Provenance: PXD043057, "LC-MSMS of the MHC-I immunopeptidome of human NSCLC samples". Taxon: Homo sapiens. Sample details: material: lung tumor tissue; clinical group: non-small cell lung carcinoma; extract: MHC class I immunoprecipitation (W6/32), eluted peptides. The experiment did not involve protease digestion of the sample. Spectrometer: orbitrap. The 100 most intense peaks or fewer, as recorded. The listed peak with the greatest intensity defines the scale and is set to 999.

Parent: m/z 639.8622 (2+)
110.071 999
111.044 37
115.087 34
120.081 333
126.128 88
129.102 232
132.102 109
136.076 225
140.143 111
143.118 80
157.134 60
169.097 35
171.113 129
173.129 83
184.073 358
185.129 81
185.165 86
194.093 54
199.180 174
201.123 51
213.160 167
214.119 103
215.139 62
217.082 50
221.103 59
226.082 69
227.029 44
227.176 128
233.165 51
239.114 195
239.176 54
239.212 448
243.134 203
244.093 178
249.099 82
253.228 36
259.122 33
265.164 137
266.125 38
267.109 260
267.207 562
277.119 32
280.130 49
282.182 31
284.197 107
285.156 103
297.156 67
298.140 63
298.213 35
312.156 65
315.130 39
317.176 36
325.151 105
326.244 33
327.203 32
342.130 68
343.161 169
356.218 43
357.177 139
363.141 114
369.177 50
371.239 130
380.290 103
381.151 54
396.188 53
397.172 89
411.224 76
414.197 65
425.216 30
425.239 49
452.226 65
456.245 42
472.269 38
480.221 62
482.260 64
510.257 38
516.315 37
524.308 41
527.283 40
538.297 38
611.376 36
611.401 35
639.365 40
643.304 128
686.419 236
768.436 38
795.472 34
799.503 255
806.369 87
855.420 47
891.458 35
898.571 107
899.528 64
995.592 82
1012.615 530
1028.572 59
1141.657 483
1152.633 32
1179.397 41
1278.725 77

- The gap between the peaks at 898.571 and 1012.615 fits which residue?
  The peaks are 114.044 apart, matching asparagine (N) with residue mass 114.043.

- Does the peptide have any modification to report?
  No reportable modification.

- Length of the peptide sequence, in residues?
  Length: 11 residues.

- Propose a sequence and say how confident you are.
  HENVIGIRDIL
ID confidence: 0.99

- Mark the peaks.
  imm(H) (110.071); y1 (132.102); y2-H2O (227.176); a2 (239.114); b2-H2O (249.099); b2 (267.109); int. IGI (284.197); b5++ (297.156); int. ENV-H2O (325.151); int. NVI (327.203); int. ENV (343.161); b3-H2O (363.141); b3 (381.151); a4 (452.226); int. ENVI (456.245); b4 (480.221); y4 (516.315); y6 (686.419); y7 (799.503); y8 (898.571); y9-NH3 (995.592); y9 (1012.615); y10 (1141.657); parent (1278.725)